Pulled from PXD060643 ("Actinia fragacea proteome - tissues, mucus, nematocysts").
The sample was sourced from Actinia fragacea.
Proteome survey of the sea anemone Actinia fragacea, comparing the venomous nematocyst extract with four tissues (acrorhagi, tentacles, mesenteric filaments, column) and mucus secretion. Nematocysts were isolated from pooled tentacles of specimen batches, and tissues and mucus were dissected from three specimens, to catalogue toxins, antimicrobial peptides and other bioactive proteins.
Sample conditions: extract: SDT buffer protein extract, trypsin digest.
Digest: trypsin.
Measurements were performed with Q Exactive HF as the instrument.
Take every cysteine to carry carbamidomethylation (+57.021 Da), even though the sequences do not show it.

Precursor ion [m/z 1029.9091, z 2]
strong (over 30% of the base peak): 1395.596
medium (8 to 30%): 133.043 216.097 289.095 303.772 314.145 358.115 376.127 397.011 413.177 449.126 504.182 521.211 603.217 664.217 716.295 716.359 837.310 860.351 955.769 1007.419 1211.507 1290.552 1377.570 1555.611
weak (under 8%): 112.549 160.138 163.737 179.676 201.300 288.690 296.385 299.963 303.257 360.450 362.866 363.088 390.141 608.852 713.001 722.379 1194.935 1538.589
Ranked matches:
1. NTCQCPSGFFGSLCEHAS | confident
Error: +0.3 ppm; Explained intensity: 65%; Backbone bonds with an ion: 10 of 17; Source protein: Mucin-5AC-like (LOC116293413, A0A6P8HLS4); Neutral mass: 2057.804 Da; Peptide ends: one end was not made by the enzyme; Order taken from the database: N1-T2, P6-S7, G8-F9, G11-S12, C14-E15, H16-S18
Peak annotations: 133.043 (immonium C(cam)), 216.097 (b2), 289.095 (internal CQ), 314.145 (y3), 358.115 (b3-H2O), 376.127 (b3), 390.141 (internal TCQ), 449.126 (internal CQC), 504.182 (b4), 603.217 (y5), 664.217 (b5), 716.295 (y6), 860.351 (y8), 1007.419 (y9), 1211.507 (y11), 1377.570 (y13-H2O), 1395.596 (y13), 1555.611 (y14)